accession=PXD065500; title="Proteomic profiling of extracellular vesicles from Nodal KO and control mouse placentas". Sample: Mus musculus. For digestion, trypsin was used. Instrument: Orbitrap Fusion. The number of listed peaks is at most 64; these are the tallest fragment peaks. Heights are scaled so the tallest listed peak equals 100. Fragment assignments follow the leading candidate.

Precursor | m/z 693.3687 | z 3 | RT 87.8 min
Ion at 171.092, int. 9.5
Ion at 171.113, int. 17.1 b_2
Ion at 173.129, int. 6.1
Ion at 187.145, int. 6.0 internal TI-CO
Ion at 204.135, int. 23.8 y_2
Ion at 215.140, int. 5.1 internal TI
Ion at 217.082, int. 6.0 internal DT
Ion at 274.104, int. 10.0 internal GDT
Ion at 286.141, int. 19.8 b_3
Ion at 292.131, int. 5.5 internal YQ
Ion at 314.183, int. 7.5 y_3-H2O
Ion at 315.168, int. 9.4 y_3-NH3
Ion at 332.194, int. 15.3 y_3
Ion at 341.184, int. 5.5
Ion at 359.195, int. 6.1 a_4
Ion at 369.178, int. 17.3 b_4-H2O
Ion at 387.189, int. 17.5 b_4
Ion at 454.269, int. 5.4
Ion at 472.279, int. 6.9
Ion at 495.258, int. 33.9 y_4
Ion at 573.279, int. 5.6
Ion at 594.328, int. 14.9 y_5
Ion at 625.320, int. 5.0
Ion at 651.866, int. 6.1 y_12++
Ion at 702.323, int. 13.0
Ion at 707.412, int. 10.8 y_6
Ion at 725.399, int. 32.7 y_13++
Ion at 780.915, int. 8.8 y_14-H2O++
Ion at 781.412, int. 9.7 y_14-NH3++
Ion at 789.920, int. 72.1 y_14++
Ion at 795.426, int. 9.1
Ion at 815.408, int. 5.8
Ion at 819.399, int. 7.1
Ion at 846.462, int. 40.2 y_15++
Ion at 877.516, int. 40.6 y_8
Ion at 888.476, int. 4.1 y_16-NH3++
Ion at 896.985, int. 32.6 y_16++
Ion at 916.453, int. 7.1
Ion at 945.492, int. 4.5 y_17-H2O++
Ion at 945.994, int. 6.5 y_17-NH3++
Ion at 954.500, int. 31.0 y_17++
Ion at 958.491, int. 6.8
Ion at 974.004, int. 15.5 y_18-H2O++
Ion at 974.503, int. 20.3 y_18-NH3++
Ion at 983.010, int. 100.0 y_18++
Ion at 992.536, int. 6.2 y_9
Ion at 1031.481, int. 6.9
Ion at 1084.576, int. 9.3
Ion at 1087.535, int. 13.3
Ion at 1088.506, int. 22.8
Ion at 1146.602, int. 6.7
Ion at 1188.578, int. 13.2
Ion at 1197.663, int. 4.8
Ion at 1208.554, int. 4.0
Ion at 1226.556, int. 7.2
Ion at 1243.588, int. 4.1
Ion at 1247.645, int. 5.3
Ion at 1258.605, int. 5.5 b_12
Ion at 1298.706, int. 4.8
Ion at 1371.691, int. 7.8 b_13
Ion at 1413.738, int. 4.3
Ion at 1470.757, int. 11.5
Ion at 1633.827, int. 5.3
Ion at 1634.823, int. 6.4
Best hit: IGDTIEFRGPN(+0.98)GLLVYQGK 90%
Modified residues: deamidation on N11; Formula: C94H148N24O29; Calculated mass: 2077.0844 Da; Share of listed intensity explained: 75%; Bond coverage: 15 of 18; Neutral mass: 2077.084 Da; Order not fixed by the main ion series: R8-P10, G18-K19